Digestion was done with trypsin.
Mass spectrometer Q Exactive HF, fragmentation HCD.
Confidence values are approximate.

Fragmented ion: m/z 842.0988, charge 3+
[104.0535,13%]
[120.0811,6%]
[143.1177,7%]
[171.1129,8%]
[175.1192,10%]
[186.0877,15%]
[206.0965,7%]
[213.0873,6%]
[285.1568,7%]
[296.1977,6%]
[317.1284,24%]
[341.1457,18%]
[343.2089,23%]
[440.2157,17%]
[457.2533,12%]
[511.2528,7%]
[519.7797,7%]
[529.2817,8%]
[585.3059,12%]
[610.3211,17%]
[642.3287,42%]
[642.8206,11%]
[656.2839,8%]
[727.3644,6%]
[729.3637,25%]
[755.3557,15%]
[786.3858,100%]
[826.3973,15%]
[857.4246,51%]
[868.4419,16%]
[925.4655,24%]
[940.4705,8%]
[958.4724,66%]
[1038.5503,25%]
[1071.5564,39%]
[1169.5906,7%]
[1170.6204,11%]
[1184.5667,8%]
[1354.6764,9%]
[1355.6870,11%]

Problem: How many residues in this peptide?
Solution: It contains 25 residues.

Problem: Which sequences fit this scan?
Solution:
1) VAPDQVSEVIMGQVLTAGSGQNPAR | 0.99

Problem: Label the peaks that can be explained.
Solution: 104.0535 is imm(M) | 143.1177 is a2 | 171.1129 is b2 | 175.1192 is y1 | 186.0877 is internal GQ | 213.0873 is internal PD | 285.1568 is internal GQV | 317.1284 is internal MGQ | 341.1457 is internal PDQ | 343.2089 is y3 | 440.2157 is internal PDQV | 457.2533 is y4 | 511.2528 is b5 | 585.3059 is y5 | 610.3211 is b6 | 642.3287 is y6 | 729.3637 is y7 | 786.3858 is y8 | 826.3973 is b8 | 857.4246 is y9 | 925.4655 is b9 | 940.4705 is y10-H2O | 958.4724 is y10 | 1038.5503 is b10 | 1071.5564 is y11 | 1169.5906 is b11 | 1170.6204 is y12 | 1354.6764 is b13 | 1355.6870 is b13 isotope

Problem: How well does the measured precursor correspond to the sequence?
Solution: The error is -0.2 ppm, given a calculated m/z of 842.0990.

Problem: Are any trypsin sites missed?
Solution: No, none.

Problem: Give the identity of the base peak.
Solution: The signal at m/z 786.3858 corresponds to y8, namely the last 8 residues (GSGQNPAR), charge 1+.

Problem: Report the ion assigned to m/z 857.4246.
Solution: The signal at m/z 857.4246 is annotated y9: the last 9 residues (AGSGQNPAR), charge 1+.